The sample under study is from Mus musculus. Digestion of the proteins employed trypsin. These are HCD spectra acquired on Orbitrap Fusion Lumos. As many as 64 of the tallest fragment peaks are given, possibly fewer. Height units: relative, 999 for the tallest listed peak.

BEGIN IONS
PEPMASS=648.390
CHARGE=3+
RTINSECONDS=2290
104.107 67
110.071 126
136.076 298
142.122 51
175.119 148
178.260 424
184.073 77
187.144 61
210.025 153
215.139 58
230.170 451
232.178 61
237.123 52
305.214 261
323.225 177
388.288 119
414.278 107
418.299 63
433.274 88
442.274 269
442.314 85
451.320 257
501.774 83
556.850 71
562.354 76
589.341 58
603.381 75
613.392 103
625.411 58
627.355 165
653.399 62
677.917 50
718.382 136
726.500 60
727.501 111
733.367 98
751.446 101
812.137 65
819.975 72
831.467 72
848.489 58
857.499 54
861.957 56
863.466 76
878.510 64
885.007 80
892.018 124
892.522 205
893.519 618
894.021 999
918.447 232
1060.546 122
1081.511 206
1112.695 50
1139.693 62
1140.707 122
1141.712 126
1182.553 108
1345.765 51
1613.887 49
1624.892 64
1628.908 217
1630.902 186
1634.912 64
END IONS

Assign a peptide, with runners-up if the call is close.
1. [TMTpro]-HFELGGDK[TMTpro]K[TMTpro] (0.99)

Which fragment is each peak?
110.071 -> Imm-H, 305.214 -> intact tag, 414.278 -> a1+, 442.274 -> b1+, 442.314 -> y2++, 451.320 -> y1+, 556.850 -> y5++, 589.341 -> b2+, 613.392 -> y6++, 677.917 -> y7++, 718.382 -> b3+, 751.446 -> y8++, 831.467 -> b4+, 1060.546 -> b7+, 1112.695 -> y5+

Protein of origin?
Large ribosomal subunit protein eL42 (Rpl36a, P83882), residues 90 to 98; number of other genes with the same peptide: 1.

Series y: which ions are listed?
y1, y2, y5, y6, y7 and y8.

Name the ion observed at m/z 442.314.
You are looking at y2++ at m/z 442.314, which corresponds to the last 2 residues (KK), charge 2+.